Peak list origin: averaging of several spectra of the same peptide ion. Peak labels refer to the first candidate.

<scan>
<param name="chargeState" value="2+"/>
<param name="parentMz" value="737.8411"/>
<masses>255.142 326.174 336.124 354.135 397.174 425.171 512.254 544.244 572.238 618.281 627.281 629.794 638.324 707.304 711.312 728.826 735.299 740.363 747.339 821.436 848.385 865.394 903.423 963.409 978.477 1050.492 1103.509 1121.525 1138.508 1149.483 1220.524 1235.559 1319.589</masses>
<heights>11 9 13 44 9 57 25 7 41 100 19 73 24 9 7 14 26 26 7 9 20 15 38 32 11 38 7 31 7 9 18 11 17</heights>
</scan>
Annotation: 255.14 -> y2; 326.17 -> y3; 336.12 -> b3-H2O; 354.14 -> b3; 397.17 -> a4; 425.17 -> b4; 512.25 -> y4; 544.24 -> a5; 572.24 -> b5; 627.28 -> y5; 629.79 -> y10 2+; 707.30 -> a6; 728.83 -> precursor-H2O 2+; 735.30 -> b6; 740.36 -> y6; 848.39 -> b7; 903.42 -> y7; 963.41 -> b8; 1050.49 -> y8; 1103.51 -> y9-H2O; 1121.53 -> y9; 1149.48 -> b9; 1220.52 -> b10; 1319.59 -> b11
Plausible peptides:
1. SEHAFYLDWAVH, firm, 99%
Mods: none; Elemental formula: C70H91N17O19; Calculated mass: 1473.6677 Da; Matched intensity: 76%; Backbone bonds with an ion: 10 of 11; Stretches of unproven order: S1-E2

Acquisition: Organism(s): Zea mays. Which fragmentation method? CID.